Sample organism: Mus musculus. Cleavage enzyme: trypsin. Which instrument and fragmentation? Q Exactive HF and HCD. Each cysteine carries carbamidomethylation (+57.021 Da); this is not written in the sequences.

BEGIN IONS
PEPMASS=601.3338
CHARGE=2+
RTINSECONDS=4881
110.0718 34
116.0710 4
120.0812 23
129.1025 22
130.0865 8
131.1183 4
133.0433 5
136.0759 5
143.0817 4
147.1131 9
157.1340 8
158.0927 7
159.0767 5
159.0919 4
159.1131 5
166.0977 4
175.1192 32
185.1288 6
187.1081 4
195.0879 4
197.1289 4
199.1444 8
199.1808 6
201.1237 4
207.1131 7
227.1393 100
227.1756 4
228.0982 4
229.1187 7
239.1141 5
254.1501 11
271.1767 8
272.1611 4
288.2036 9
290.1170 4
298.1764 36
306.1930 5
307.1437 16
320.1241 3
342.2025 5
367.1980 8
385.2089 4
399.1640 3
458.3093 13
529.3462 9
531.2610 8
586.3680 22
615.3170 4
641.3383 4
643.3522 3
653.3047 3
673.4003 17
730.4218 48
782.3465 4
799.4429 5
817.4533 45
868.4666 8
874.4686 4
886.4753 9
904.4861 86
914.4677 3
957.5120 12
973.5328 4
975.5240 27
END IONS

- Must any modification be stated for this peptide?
  Yes, the peptide is modified: acetylation on the N-terminus.

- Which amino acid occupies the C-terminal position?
  Arginine, i.e. R.

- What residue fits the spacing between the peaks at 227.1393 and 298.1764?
  The match is alanine (A): gap 71.0371, residue mass 71.0371.

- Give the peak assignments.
  175.1192: y1 +R; 288.2036: y2 +L; 458.3093: y4 +GL; 529.3462: y5 +A; 586.3680: y6 +G; 673.4003: y7 +S; 730.4218: y8 +G; 817.4533: y9 +S; 904.4861: y10 +S; 975.5240: y11 +A; 227.1393: b2 +[+42.0106]-AL; 298.1764: b3 +A; 385.2089: b4 +S; 914.4677: b11; 158.0927: y1-17; 271.1767: y2-17; 799.4429: y9-18; 886.4753: y10-18; 957.5120: y11-18; 367.1980: b4-18; 199.1444: a2; 157.1340: internal LA-28; 159.0767: internal AS; 185.1288: internal LA; 199.1808: internal LL-28; 227.1756: internal LL; 254.1501: internal LAS-18; 272.1611: internal LAS

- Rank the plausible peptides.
  [+42.0106]-ALASSGSGAGLLR
P(correct): 99%